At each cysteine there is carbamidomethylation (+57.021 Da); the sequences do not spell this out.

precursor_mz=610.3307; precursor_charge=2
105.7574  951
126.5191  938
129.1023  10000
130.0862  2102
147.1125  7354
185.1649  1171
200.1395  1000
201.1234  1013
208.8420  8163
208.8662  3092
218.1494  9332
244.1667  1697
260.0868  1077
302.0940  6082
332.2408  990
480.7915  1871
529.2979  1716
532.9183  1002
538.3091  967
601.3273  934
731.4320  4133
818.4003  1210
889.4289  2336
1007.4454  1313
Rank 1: SGDTKETVAIAK (prob. 99%)
Mass error: +1.0 ppm
Share of listed intensity explained: 64%
Backbone bonds with an ion: 7 of 11
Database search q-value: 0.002
Source protein: Fructosamine deglycase (BSQ49_12370, A0A3Q8CB36)
Location: 93-104
Order not fixed by the main ion series: S1-G2, T4-K5, E6-V8
Peak labels: 129.1023 = y1-H2O, 218.1494 = y2, 147.1125 = y1, 731.4320 = y7, 889.4289 = b9, 130.0862 = y1-NH3, 480.7915 = y9++, 529.2979 = y10-H2O++, 818.4003 = b8, 260.0868 = b3, 201.1234 = y2-NH3, 200.1395 = y2-H2O, 538.3091 = y10++, 601.3273 = prec-H2O++

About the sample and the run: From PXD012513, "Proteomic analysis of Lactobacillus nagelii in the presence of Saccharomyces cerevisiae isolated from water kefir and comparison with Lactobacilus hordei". The sample: organism: Liquorilactobacillus hordei; strain: TMW 1.1822; material: whole culture cells; treatment: none (single culture); time: 10 hour; medium: water kefir medium. Proteins were proteolysed with trypsin. How were the spectra acquired? On Q Exactive HF, using HCD.